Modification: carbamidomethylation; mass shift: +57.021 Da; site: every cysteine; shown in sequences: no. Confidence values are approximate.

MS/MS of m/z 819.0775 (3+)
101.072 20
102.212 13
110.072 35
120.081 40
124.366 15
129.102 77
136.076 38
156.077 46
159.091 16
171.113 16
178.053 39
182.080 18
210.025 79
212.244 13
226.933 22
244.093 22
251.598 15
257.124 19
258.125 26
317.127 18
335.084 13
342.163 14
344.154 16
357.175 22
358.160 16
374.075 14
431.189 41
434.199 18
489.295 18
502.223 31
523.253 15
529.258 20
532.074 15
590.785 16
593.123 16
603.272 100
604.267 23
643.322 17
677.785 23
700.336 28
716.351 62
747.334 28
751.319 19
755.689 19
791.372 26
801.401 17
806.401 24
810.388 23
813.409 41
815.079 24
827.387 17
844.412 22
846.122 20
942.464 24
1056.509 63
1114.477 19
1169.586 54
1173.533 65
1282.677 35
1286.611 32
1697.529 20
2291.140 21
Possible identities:
#1 KCSGPLGIEGGIISNQQITASSTH, 99%
Molecular formula: C102H171N31O37S
Calculated mass: 2454.2173 Da
Bonds covered: 14 of 23
From protein: EGF-like repeat and discoidin I-like domain-containing protein 3 (EDIL3, O43854)
Residues: 157-180
Protein's organism: Homo sapiens
Specificity: one end was not made by the enzyme
What each peak is:
mz,ion
101.07,imm Q
110.07,imm H
156.08,y1
171.11,int. LG
244.09,int. EGG
257.12,y2
342.16,b7-NH3^2
344.15,y3
357.18,int. GIEG
358.16,b3-H2O
431.19,y4
502.22,y5
603.27,y6
643.32,b6
700.34,b7
716.35,y7
806.40,b16^2
813.41,p-NH3^3
827.39,y8-NH3
844.41,y8
942.46,b9
1056.51,b11
1169.59,b12
1173.53,y11
1282.68,b13
1286.61,y12

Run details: Sampled organism(s): Homo sapiens. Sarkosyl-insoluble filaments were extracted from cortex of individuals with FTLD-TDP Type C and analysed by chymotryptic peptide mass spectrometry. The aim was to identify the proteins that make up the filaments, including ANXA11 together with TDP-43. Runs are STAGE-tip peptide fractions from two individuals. Conditions of this sample: material: prefrontal cortex, sarkosyl-insoluble filament extract; clinical group: FTLD-TDP type C; extract: sarkosyl-insoluble, chymotrypsin digest; fraction: 1. The protein sample was treated with chymotrypsin for digestion. Instrument and fragmentation method: Q Exactive Plus, HCD.